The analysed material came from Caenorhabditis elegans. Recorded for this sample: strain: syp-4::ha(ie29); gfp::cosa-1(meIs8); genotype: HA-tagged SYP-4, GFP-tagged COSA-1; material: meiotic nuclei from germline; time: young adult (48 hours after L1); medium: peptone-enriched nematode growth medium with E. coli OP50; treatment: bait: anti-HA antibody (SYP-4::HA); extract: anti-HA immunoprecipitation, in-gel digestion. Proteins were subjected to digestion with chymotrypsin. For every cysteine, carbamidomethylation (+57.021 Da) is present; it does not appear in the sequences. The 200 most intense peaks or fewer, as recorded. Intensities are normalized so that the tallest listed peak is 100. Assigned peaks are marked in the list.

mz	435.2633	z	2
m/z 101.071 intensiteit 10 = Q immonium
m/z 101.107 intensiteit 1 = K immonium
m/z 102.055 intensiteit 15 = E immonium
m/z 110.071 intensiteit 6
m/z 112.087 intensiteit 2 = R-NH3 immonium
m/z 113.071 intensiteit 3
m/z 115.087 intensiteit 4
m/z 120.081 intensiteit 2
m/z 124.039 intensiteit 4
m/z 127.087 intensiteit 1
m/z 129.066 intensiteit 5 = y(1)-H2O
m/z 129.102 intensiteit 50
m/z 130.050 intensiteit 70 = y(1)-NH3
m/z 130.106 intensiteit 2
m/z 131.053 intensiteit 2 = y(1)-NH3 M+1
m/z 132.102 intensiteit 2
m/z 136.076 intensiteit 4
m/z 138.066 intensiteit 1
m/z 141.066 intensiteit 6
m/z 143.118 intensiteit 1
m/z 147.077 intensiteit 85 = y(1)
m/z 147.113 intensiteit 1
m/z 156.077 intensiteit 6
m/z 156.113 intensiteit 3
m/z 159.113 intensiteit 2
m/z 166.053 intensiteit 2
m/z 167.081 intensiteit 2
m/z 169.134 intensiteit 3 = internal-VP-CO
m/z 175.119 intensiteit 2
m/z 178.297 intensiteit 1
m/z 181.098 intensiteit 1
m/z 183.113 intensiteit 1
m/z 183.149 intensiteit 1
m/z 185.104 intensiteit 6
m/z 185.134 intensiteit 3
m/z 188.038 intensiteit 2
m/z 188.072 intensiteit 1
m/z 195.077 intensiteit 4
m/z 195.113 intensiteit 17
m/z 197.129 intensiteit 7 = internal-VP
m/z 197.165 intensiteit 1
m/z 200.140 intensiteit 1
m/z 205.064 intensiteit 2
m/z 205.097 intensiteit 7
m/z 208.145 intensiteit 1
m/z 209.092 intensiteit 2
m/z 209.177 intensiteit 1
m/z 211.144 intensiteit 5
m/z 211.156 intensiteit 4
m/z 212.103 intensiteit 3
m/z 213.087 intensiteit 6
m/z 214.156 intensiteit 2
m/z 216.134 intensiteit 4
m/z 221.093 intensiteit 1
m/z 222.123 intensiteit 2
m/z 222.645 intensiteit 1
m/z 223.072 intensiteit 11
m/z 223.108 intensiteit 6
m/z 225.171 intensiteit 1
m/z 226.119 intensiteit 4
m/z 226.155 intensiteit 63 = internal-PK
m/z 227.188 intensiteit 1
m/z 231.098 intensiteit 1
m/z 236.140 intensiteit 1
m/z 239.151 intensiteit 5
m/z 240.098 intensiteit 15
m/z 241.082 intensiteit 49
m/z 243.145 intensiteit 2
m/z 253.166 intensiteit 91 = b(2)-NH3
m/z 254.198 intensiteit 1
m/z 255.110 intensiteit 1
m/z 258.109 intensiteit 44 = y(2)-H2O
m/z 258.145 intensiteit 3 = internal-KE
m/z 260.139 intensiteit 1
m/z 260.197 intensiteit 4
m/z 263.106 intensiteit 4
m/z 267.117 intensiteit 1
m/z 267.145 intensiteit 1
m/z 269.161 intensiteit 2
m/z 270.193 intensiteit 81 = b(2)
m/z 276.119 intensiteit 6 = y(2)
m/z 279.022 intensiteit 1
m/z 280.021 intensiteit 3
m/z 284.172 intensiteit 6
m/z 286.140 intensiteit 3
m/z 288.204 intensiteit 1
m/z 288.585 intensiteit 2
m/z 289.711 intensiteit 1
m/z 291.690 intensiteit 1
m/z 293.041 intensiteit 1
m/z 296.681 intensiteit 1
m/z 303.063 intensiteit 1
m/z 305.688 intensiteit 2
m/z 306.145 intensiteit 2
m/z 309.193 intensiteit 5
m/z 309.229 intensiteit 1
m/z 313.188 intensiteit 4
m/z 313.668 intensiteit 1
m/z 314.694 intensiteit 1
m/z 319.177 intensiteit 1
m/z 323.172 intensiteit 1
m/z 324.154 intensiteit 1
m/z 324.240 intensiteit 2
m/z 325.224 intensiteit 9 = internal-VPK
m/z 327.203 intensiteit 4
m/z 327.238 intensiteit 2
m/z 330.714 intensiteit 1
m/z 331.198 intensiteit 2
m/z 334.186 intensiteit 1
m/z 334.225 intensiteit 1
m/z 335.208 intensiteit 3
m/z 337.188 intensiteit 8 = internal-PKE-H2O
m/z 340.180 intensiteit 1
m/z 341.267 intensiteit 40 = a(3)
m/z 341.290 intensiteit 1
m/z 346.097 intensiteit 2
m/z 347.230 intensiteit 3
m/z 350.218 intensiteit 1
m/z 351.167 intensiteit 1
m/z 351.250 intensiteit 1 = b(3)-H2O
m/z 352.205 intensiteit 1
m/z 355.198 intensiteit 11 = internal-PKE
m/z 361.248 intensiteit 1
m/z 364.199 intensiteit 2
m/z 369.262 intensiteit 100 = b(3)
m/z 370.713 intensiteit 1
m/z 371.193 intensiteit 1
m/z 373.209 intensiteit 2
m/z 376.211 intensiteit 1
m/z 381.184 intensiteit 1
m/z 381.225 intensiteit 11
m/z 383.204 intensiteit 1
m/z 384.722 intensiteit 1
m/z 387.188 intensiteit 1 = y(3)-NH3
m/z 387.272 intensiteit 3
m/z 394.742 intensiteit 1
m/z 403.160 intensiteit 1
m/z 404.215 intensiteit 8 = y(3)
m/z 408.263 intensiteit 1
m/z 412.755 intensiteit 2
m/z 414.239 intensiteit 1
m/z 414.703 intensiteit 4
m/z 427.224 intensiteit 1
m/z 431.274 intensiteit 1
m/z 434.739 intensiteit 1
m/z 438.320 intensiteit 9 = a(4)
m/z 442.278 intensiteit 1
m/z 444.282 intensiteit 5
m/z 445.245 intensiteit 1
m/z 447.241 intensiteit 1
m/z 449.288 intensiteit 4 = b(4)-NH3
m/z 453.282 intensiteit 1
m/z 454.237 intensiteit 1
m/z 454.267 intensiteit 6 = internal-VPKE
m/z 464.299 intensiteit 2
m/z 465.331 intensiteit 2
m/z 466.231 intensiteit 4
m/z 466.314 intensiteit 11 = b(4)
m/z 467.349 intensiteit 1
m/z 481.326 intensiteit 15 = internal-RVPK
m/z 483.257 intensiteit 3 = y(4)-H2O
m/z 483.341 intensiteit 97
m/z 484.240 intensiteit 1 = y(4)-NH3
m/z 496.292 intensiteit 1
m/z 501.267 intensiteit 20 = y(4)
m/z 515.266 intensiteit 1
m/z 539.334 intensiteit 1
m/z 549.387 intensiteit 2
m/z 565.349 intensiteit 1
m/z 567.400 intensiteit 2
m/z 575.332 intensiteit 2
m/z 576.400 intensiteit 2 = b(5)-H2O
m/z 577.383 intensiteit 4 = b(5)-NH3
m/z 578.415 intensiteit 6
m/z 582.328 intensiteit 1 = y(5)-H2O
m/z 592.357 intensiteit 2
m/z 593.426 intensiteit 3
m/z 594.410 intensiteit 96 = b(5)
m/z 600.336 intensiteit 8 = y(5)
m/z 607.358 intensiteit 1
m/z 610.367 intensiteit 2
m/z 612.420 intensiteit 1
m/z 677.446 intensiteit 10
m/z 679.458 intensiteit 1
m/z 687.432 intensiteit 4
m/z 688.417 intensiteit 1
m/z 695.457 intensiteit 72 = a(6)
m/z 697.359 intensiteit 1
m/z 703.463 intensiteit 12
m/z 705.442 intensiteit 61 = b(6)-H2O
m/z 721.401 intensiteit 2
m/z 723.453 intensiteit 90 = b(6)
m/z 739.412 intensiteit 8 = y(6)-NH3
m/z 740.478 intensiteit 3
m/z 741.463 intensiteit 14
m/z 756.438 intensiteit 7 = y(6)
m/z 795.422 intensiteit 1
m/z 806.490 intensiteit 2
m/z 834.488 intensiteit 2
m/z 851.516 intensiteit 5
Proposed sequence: IRVPKEQ [very strong, 99%]
Elemental formula: C38H68N12O11 | Matched intensity: 64% | Cleavages seen: 6 of 6 | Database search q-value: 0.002 | Precursor neutral mass: 868.512 Da | Order taken from the database: none